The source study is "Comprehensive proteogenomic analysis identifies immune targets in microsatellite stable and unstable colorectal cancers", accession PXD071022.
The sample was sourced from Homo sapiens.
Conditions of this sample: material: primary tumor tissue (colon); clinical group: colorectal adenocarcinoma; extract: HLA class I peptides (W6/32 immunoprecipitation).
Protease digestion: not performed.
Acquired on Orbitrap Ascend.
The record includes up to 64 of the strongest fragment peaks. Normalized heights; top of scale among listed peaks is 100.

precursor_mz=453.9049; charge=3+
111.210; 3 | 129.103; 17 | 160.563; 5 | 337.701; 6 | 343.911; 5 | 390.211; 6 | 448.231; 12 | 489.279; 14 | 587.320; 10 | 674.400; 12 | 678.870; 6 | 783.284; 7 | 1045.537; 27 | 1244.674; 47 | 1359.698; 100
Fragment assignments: 337.701 y6++ | 390.211 y3+ | 448.231 precursor-NH3+++ | 489.279 y4+ | 587.320 y10++ | 674.400 y6+ | 1045.537 y9+ | 1244.674 y11+ | 1359.698 precursor+
Candidate: DAKNQEGKVNTR
Certainty: 99%
Could also be: n/a
Theoretical neutral mass: 1358.6902 Da; Mass error: +1.9 ppm; Intensity explained: 85%; Bonds covered: 6 of 11; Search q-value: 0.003; Protein: Transforming acidic coiled-coil-containing protein 2 (TACC2, O95359); Residues: 2058-2069; Precursor neutral mass: 1358.693 Da